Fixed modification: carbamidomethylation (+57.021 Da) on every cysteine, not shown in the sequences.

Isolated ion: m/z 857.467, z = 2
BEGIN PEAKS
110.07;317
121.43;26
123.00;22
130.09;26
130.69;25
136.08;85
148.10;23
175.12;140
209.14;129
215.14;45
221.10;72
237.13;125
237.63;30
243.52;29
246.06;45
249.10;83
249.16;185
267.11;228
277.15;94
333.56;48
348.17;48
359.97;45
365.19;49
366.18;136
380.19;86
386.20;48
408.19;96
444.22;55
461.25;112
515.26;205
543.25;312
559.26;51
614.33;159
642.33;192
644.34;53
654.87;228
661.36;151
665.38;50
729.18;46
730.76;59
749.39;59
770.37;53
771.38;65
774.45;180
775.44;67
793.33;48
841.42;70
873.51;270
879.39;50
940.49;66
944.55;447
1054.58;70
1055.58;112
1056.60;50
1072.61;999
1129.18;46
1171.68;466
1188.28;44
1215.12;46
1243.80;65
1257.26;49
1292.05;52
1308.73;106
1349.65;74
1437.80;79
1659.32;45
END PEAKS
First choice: YLEHVQAVITVNATR - 0.99
PTMs: none
Elemental formula: C76H124N22O23
Calculated monoisotopic mass: 1712.9210 Da
Peak labels: 175.12 y1 | 461.25 y4 | 661.36 y6 | 774.45 y7 | 873.51 y8 | 944.55 y9 | 1072.61 y10 | 1171.68 y11 | 1308.73 y12 | 654.87 y12²⁺ | 277.15 b2 | 543.25 b4 | 642.33 b5 | 770.37 b6 | 841.42 b7 | 940.49 b8 | 444.22 y4-NH3 | 644.34 y6-NH3 | 1055.58 y10-NH3 | 249.16 a2 | 515.26 a4 | 614.33 a5 | 209.14 int. HV-CO | 237.13 int. HV | 249.10 int. EH-H2O | 267.11 int. EH | 348.17 int. EHV-H2O | 366.18 int. EHV | 380.19 int. LEH | 386.20 int. TVNA | 110.07 Imm-H | 136.08 Imm-Y

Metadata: Conditions of this sample: run type: standard. The spectra were recorded with HCD fragmentation. The peptides are synthetic standards.